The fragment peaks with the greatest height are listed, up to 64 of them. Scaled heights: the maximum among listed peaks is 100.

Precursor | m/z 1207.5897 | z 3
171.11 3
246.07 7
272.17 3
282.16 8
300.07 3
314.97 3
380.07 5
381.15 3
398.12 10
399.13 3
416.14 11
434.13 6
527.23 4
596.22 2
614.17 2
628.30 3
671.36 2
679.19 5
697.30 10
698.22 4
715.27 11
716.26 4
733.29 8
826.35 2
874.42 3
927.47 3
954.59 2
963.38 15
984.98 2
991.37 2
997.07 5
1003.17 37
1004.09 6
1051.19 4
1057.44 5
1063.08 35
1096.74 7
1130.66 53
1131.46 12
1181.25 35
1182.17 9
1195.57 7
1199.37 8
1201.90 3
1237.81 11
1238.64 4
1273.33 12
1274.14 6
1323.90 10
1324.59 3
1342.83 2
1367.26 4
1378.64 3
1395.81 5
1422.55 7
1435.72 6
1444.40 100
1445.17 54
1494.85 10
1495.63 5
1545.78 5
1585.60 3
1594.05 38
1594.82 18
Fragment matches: y2 = 272.17 | y8 = 874.42 | y18++ = 954.59 | y19++ = 1003.17 | y22++ = 1130.66 | y23++ = 1181.25 | y24++ = 1237.81 | y25++ = 1273.33 | y26++ = 1323.90 | y27++ = 1367.26 | y28++ = 1395.81 | y29++ = 1444.40 | y29+++ = 963.38 | y30++ = 1494.85 | y30+++ = 997.07 | y32++ = 1594.05 | y32+++ = 1063.08 | y33+++ = 1096.74 | b3 = 246.07 | b5 = 434.13 | b8 = 733.29 | b25++ = 1195.57 | b5-H2O = 416.14 | b8-H2O = 715.27 | b12-H2O = 1057.44 | b8-H2O M+1 = 716.26
First choice: SGTSTPTTPGSTAITPGTPPSYSSRTPGTPGTPSYPR at M+1 (90%)
PTMs: none; Chemical formula: C155H243N43O57; Monoisotopic mass: 3618.7438 Da; Share of listed intensity explained: 65%; Backbone bonds with an ion: 17 of 36; Protein match: Microtubule-associated protein 2 (Map2, P20357); Location: 1592-1628; Organism: Mus musculus; Observed mass: 3619.747 Da (M+1 peak)

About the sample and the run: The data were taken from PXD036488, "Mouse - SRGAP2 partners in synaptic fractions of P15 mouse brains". Sample origin: Mus musculus. Experimental condition: strain: Swiss; material: brain synaptic membrane fraction; time: postnatal day 15; extract: co-immunoprecipitation, on-bead tryptic digest. Protein digestion was performed with trypsin. The instrument in this experiment was Orbitrap Fusion; ions were fragmented by HCD. MS2 resolution: low (0.5 m/z tolerance).